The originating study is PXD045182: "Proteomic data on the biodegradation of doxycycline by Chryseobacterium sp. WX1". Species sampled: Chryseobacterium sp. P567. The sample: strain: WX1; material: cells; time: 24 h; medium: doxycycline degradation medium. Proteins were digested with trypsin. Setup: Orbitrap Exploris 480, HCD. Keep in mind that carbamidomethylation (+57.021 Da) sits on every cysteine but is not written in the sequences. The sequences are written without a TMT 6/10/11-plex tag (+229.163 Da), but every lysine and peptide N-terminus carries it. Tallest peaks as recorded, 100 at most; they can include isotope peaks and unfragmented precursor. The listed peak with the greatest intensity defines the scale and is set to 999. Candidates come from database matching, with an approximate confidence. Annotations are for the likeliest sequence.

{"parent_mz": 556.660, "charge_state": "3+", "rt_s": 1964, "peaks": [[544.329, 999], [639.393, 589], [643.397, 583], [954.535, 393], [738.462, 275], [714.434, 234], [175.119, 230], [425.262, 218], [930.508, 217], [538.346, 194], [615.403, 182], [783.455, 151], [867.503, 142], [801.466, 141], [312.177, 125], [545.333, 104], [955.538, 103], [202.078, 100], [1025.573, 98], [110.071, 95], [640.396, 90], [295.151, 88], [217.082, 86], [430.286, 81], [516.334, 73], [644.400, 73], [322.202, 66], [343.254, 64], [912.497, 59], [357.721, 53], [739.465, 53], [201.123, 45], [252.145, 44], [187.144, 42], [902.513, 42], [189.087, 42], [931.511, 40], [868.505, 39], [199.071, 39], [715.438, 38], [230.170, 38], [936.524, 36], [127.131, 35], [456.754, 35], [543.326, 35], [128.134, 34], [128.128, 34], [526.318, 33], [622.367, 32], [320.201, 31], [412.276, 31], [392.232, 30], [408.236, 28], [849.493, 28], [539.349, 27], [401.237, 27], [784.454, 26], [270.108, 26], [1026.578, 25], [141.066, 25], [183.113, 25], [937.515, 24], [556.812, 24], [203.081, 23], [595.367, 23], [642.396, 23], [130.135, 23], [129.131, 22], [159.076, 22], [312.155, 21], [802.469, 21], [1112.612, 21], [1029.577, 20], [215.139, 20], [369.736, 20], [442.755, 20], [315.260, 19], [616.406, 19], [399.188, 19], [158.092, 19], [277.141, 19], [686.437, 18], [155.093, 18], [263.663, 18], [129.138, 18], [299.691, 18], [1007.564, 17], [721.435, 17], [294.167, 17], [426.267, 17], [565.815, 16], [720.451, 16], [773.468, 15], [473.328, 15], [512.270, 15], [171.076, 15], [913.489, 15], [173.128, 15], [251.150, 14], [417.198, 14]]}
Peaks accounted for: 175.119 y1 +R, 312.177 y2 +H, 425.262 y3 +I, 538.346 y4 +L, 639.393 y5 +T, 320.201 y5^2, 738.462 y6 +V, 369.736 y6^2, 867.503 y7 +E, 954.535 y8 +S, 1025.573 y9 +A, 343.254 b1 +L, 430.286 b2 +S, 544.329 b3 +N, 643.397 b4 +V, 714.434 b5 +A, 801.466 b6 +S, 930.508 b7 +E, 1029.577 b8 +V, 158.092 y1-NH3, 294.167 y2-H2O, 295.151 y2-NH3, 408.236 y3-NH3, 622.367 y5-NH3, 720.451 y6-H2O, 721.435 y6-NH3, 849.493 y7-H2O, 936.524 y8-H2O, 937.515 y8-NH3, 1007.564 y9-H2O, 412.276 b2-H2O, 526.318 b3-H2O, 783.455 b6-H2O, 912.497 b7-H2O, 913.489 b7-NH3, 1112.612 b9-H2O, 315.260 a1, 516.334 a3, 615.403 a4, 686.437 a5, 773.468 a6, 902.513 a7, 141.066 int AS-H2O, 159.076 int AS, 173.128 int VT-CO, 183.113 int VT-H2O, 187.144 int TL-CO, 189.087 int SE-CO, 199.071 int SE-H2O, 201.123 int VT, 215.139 int TL, 217.082 int SE, 251.150 int IH, 417.198 int SEVT, 110.071 H immonium, 230.170 cleaved tag, 127.131 tag reporter, 128.128 tag reporter, 128.134 tag reporter, 129.131 tag reporter, 129.138 tag reporter, 130.135 tag reporter, 426.267 y3 isotope, 539.349 y4 isotope, 545.333 b3 isotope, 616.406 a4 isotope, 640.396 y5 isotope, 644.400 b4 isotope, 715.438 b5 isotope, 739.465 y6 isotope, 784.454 b6-H2O isotope, 802.469 b6 isotope, 868.505 y7 isotope, 931.511 b7 isotope, 955.538 y8 isotope, 1026.578 y9 isotope
Peptide candidates: {"LSNVASEVTLIHR": "99%"}
Modified residues: only the fixed ones
Molecular formula: C70[13C]4H127N20[15N]O22
Explained intensity: 91%
Bond coverage: 12 of 12
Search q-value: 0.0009
Measured neutral mass: 1666.958 Da